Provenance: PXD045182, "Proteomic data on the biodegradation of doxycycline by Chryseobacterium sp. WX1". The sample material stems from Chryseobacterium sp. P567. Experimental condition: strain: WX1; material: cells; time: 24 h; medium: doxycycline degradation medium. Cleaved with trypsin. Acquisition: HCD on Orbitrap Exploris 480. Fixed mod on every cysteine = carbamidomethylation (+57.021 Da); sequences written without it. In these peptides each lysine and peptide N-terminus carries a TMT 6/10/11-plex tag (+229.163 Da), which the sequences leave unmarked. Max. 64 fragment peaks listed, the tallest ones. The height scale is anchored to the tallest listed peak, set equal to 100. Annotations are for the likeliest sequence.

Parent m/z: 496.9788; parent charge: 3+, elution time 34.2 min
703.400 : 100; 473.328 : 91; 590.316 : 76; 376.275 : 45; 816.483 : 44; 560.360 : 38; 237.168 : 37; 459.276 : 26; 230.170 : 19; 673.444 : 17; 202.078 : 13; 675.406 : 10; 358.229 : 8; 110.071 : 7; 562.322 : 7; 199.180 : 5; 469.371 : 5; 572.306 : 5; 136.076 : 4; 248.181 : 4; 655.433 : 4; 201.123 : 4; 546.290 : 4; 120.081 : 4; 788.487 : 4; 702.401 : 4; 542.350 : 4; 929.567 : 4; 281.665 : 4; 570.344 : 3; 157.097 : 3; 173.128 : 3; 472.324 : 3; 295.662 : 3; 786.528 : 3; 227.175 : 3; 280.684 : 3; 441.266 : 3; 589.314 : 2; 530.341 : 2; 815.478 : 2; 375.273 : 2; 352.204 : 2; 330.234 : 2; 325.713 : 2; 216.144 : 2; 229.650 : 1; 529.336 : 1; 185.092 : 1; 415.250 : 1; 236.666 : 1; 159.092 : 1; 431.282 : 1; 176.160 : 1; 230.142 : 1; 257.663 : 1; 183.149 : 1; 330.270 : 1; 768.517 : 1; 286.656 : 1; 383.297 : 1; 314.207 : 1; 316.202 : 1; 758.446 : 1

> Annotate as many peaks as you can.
{"376.275": "y1 +K", "473.328": "y2 +P", "237.168": "y2++", "560.360": "y3 +S", "280.684": "y3++", "673.444": "y4 +L", "786.528": "y5 +I", "358.229": "b1 +Q", "459.276": "b2 +T", "590.316": "b3 +M", "703.400": "b4 +I", "816.483": "b5 +I", "929.567": "b6 +L", "542.350": "y3-H2O", "655.433": "y4-H2O", "768.517": "y5-H2O", "441.266": "b2-H2O", "572.306": "b3-H2O", "330.234": "a1", "431.282": "a2", "562.322": "a3", "675.406": "a4", "788.487": "a5", "157.097": "SP-CO internal", "173.128": "LS-CO internal", "185.092": "SP internal", "199.180": "II-CO internal", "201.123": "LS internal", "227.175": "II internal", "314.207": "ILS internal", "230.170": "cleaved tag"}

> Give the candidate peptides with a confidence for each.
1) QTMIILSPK (99%)